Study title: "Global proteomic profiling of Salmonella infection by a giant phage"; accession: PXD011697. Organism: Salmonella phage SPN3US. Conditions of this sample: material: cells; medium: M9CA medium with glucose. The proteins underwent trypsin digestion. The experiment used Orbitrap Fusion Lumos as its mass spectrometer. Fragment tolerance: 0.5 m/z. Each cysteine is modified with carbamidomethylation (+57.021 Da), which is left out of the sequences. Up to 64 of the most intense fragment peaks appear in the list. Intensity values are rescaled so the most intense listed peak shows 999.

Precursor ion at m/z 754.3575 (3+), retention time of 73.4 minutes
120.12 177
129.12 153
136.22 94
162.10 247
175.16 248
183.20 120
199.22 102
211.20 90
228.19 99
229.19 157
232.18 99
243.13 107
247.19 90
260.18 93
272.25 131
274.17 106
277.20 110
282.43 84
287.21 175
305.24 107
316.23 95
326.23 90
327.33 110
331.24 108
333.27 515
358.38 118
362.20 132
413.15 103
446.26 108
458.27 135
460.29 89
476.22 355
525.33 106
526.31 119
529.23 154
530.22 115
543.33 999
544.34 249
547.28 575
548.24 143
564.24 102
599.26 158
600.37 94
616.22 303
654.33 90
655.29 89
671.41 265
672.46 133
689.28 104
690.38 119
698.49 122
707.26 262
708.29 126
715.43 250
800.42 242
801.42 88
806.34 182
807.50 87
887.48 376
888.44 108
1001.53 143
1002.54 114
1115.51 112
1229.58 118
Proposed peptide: (+42.01)-FDGNACVILNNNSEQPIGTR [0.85]; something else [0.15]
Formula: C94H149N29O34S | Theoretical neutral mass: 2260.0542 Da | Mass error: -1.6 ppm | Explained intensity: 68% | Cleavages seen: 16 of 19 | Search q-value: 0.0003
Ion assignments: 175.16 [y1], 333.27 [y3], 446.26 [y4], 543.33 [y5], 272.25 [y5²⁺], 671.41 [y6], 800.42 [y7], 887.48 [y8], 1001.53 [y9], 1115.51 [y10], 1229.58 [y11], 305.24 [b2], 362.20 [b3], 476.22 [b4], 547.28 [b5], 707.26 [b6], 806.34 [b7], 316.23 [y3-NH3], 525.33 [y5-H2O], 526.31 [y5-NH3], 287.21 [b2-H2O], 458.27 [b4-H2O], 529.23 [b5-H2O], 689.28 [b6-H2O], 162.10 [a1], 277.20 [a2], 120.12 [imm(F)], 544.34 [y5 13C], 548.24 [b5 13C], 672.46 [y6 13C], 708.29 [b6 13C], 801.42 [y7 13C], 807.50 [b7 13C], 888.44 [y8 13C], 1002.54 [y9 13C]